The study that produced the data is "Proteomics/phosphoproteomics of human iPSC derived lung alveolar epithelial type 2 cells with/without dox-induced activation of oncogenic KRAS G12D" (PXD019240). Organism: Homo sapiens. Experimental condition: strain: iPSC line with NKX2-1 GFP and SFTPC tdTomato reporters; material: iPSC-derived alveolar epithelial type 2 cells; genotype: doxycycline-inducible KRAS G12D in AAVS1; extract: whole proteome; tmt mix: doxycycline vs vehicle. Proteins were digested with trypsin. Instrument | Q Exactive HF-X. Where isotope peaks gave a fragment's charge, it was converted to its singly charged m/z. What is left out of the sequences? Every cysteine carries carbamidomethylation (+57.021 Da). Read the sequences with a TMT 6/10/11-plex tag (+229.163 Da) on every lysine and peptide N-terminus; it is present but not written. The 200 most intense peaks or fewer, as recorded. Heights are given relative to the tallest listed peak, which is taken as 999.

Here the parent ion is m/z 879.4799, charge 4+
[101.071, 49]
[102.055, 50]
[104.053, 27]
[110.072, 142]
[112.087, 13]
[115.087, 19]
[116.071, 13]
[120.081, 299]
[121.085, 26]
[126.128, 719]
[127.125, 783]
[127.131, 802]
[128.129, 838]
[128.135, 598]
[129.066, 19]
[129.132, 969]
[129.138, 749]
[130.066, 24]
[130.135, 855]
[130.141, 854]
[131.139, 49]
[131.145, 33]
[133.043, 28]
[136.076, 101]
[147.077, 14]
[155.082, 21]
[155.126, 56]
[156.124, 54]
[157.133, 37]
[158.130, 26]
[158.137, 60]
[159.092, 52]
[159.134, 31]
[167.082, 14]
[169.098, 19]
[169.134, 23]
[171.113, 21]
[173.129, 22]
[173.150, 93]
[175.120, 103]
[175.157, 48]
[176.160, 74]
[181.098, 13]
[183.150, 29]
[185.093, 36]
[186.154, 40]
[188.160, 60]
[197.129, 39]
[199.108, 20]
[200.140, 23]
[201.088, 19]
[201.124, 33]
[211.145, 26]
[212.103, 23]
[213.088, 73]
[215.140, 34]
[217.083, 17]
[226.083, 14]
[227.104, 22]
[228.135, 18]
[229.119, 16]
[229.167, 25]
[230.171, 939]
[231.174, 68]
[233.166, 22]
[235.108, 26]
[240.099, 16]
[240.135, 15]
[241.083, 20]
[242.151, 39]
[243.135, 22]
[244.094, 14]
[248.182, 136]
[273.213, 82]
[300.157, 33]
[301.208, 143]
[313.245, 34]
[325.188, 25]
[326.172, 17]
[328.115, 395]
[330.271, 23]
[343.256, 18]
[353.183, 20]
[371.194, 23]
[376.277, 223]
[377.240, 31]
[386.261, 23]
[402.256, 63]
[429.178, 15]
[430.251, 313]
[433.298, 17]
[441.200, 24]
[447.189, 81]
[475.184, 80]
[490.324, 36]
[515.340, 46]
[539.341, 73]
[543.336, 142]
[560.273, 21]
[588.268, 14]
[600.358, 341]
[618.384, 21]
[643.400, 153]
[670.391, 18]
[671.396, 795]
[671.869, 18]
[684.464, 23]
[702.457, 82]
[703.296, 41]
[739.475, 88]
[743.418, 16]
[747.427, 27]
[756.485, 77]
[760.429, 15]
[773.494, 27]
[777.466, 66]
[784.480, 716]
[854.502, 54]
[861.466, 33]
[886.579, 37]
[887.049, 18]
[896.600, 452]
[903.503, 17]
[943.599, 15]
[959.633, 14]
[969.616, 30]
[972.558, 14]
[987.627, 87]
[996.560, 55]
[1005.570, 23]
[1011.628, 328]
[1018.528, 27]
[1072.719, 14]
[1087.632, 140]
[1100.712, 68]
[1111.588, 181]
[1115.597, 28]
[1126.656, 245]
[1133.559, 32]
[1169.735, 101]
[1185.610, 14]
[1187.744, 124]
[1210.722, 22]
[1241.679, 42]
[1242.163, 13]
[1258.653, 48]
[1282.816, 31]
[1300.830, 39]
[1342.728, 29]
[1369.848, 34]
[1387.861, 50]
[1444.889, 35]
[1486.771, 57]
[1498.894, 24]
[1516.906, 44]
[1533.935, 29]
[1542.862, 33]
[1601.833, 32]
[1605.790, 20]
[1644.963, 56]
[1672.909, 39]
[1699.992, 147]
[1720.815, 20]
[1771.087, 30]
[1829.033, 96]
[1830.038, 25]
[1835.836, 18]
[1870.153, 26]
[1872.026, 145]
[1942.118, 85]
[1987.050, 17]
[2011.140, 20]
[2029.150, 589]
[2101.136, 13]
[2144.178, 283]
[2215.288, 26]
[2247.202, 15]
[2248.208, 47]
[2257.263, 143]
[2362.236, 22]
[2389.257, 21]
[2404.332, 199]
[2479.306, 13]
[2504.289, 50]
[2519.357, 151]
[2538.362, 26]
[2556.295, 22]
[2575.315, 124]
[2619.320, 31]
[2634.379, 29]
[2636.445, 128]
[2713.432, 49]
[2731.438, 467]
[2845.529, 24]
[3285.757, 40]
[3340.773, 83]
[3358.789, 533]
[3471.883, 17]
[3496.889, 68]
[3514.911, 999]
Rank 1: AELGALPDDFIDSLEKTDDDKYK (prob. 99%)
Chemical formula: C146[13C]16H256N30[15N]4O51 | Intensity explained: 78% | Backbone bonds with an ion: 22 of 22 | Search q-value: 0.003 | Protein: Neurolysin, mitochondrial (NLN, Q9BYT8) | Organism: Homo sapiens
Peak identities:
mz,ion
376.277,y1
539.341,y2
896.600,y3
1011.628,y4
1126.656,y5
1241.679,y6
1342.728,y7
671.869,y7++
1699.992,y8
1829.033,y9
1942.118,y10
2029.150,y11
2144.178,y12
2257.263,y13
2404.332,y14
2519.357,y15
2634.379,y16
2731.438,y17
301.208,b1
430.251,b2
543.336,b3
600.358,b4
671.396,b5
784.480,b6
996.560,b8
1111.588,b9
1258.653,b10
1486.771,b12
2389.257,b18
2504.289,b19
2619.320,b20
2011.140,y11-H2O
2713.432,y17-H2O
273.213,a1
402.256,a2
515.340,a3
643.400,a5
756.485,a6
3514.911,parent
101.071,int(GA-CO)
129.066,int(GA)
171.113,int(LG)
173.129,int(SL-CO)
183.150,int(LP-CO)
185.093,int(PD-CO)
201.124,int(SL)
211.145,int(LP)
213.088,int(PD)
215.140,int(EL-CO)
217.083,int(TD)
229.119,int(ID)
242.151,int(LGA)
243.135,int(EL)
300.157,int(ELG)
326.172,int(LPD)
328.115,int(PDD)
371.194,int(ELGA)
441.200,int(LPDD)
475.184,int(PDDF)
588.268,int(PDDFI)
703.296,int(PDDFID)
102.055,immonium E
120.081,immonium F
136.076,immonium Y
230.171,whole tag
126.128,tag reporter
127.125,tag reporter
127.131,tag reporter
128.129,tag reporter
128.135,tag reporter
129.132,tag reporter
129.138,tag reporter
130.135,tag reporter
130.141,tag reporter
131.139,tag reporter
131.145,tag reporter
121.085,immonium F M+1
231.174,whole tag M+1
1830.038,y9 M+1